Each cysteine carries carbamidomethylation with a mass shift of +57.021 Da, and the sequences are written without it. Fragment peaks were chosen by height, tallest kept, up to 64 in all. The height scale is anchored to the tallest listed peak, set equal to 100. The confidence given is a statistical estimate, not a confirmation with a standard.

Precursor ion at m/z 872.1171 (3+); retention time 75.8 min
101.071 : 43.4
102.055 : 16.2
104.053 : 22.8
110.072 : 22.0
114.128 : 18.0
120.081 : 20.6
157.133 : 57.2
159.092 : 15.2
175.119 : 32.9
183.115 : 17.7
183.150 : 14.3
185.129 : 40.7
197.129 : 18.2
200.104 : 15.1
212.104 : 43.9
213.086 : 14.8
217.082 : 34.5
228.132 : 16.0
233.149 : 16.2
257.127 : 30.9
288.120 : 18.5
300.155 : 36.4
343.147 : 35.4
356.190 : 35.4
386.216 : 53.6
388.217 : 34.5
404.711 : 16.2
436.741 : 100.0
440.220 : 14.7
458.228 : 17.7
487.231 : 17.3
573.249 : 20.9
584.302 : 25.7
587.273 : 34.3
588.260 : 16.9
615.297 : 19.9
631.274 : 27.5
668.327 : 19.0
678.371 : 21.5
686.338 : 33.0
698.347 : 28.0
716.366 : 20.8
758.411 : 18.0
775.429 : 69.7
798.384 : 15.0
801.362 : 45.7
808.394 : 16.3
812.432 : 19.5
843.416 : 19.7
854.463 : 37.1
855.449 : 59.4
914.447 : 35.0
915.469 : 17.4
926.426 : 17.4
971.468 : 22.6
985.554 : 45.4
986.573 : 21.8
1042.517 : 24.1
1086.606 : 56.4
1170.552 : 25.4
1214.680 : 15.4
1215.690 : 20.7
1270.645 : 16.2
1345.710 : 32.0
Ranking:
* AIDTGEVDIGAQVMQTIPPGLFWR - high, 99%
Calculated mass: 2613.3261 Da
Bonds covered: 18 of 23
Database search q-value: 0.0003
Measured neutral mass: 2613.329 Da
Order not fixed by the main ion series: A1-I2, T4-G5, G20-W23
Fragment ions: imm(Q) = 101.071; imm(E) = 102.055; imm(M) = 104.053; imm(F) = 120.081; a2+ = 157.133; imm(W) = 159.092; y1+ = 175.119; b2+ = 185.129; int AQ = 200.104; int DT = 217.082; int QV = 228.132; int TGE = 288.120; b3+ = 300.155; int GAQV = 356.190; y6++ = 388.217; y7++ = 436.741; b5-H2O+ = 440.220; b5+ = 458.228; int QVMQ = 487.231; b6+ = 587.273; b7-H2O+ = 668.327; y5+ = 678.371; b7+ = 686.338; y6-NH3+ = 758.411; y6+ = 775.429; b8+ = 801.362; y7-NH3+ = 855.449; b9+ = 914.447; b10+ = 971.468; y8+ = 985.554; b11+ = 1042.517; y9+ = 1086.606; b12+ = 1170.552; y10+ = 1214.680; y10+ 13C = 1215.690; y11+ = 1345.710

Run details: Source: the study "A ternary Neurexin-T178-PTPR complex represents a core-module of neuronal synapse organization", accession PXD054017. The study's record names Mus musculus and Rattus norvegicus. Digest: trypsin.